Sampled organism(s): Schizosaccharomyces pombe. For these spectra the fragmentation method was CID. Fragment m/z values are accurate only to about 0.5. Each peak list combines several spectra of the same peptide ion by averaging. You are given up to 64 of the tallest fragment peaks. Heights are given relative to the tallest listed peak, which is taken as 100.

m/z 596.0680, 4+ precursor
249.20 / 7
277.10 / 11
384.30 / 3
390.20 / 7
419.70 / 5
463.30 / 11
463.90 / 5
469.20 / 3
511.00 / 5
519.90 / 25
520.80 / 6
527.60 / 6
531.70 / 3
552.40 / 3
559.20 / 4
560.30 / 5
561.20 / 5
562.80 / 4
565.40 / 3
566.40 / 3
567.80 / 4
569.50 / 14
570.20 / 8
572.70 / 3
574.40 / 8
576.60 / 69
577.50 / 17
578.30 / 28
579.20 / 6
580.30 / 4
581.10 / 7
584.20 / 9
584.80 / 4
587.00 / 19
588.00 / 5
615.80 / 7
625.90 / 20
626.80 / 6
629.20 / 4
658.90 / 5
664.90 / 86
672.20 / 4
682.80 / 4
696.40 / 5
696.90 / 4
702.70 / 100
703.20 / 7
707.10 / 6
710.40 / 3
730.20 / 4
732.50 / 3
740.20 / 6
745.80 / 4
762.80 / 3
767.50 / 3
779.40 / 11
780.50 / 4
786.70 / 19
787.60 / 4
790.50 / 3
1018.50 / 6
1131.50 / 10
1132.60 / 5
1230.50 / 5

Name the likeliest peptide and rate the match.
LYLPTSDLDLVIISPEHHYR
P(correct): 99%

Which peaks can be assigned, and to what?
{"249.20": "a2", "277.10": "b2", "390.20": "b3", "463.30": "y7^2+", "469.20": "b4-18", "519.90": "y8^2+", "576.60": "y9^2+", "615.80": "b11^2+", "625.90": "y10^2+", "664.90": "y17^3+", "702.70": "y18^3+", "790.50": "b7", "1018.50": "b9", "1131.50": "b10", "1132.60": "b10 iso1", "1230.50": "b11"}

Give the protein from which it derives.
Poly(A) RNA polymerase cid14 (cid14, Q9UTN3), residues 292 to 311.

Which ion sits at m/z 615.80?
Assignment for m/z 615.80: b11^2+, i.e. the first 11 residues (LYLPTSDLDLV), charge 2+.

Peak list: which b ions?
b2, b3, b7, b9, b10 and b11.